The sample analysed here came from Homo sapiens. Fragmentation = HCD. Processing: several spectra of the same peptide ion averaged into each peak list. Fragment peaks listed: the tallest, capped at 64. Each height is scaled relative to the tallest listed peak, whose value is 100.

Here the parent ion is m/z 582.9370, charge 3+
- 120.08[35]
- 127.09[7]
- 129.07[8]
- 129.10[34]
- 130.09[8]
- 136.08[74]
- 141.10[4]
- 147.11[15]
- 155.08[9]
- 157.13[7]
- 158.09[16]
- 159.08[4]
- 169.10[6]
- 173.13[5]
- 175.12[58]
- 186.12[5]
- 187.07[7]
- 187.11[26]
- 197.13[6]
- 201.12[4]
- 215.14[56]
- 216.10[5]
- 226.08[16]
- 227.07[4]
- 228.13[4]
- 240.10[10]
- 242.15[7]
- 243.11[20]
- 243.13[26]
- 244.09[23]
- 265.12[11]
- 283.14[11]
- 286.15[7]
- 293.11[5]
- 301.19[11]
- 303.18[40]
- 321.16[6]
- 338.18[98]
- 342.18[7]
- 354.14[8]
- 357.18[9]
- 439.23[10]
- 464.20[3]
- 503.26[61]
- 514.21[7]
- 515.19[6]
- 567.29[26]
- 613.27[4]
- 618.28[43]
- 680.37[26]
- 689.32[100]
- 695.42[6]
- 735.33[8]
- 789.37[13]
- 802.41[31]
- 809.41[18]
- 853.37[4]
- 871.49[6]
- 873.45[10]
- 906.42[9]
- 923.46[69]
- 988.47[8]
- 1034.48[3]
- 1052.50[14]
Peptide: [Acetyl]-QC[Carbamidomethyl]AELETAIADAEQR (99%)
Mods: acetylation on the N-terminus and carbamidomethylation on C2; Share of listed intensity explained: 30%; Bond coverage: 7 of 14; Order not shown by the fragments: Q1-T7, A12-E13
Assigned peaks:
- 120.08[35] [?]
- 127.09[7] [?]
- 129.07[8] [?]
- 129.10[34] [?]
- 130.09[8] [?]
- 136.08[74] [?]
- 141.10[4] [?]
- 147.11[15] [?]
- 155.08[9] [?]
- 157.13[7] [?]
- 158.09[16] [y1-NH3]
- 159.08[4] [?]
- 169.10[6] [?]
- 173.13[5] [?]
- 175.12[58] [y1]
- 186.12[5] [?]
- 187.07[7] [?]
- 187.11[26] [?]
- 197.13[6] [?]
- 201.12[4] [?]
- 215.14[56] [?]
- 216.10[5] [?]
- 226.08[16] [?]
- 227.07[4] [?]
- 228.13[4] [?]
- 240.10[10] [?]
- 242.15[7] [?]
- 243.11[20] [?]
- 243.13[26] [?]
- 244.09[23] [?]
- 265.12[11] [?]
- 283.14[11] [?]
- 286.15[7] [y2-NH3]
- 293.11[5] [?]
- 301.19[11] [?]
- 303.18[40] [y2]
- 321.16[6] [?]
- 338.18[98] [?]
- 342.18[7] [?]
- 354.14[8] [?]
- 357.18[9] [?]
- 439.23[10] [?]
- 464.20[3] [?]
- 503.26[61] [y4]
- 514.21[7] [?]
- 515.19[6] [?]
- 567.29[26] [?]
- 613.27[4] [?]
- 618.28[43] [y5]
- 680.37[26] [?]
- 689.32[100] [y6]
- 695.42[6] [?]
- 735.33[8] [?]
- 789.37[13] [?]
- 802.41[31] [y7]
- 809.41[18] [?]
- 853.37[4] [?]
- 871.49[6] [?]
- 873.45[10] [y8]
- 906.42[9] [?]
- 923.46[69] [?]
- 988.47[8] [?]
- 1034.48[3] [?]
- 1052.50[14] [?]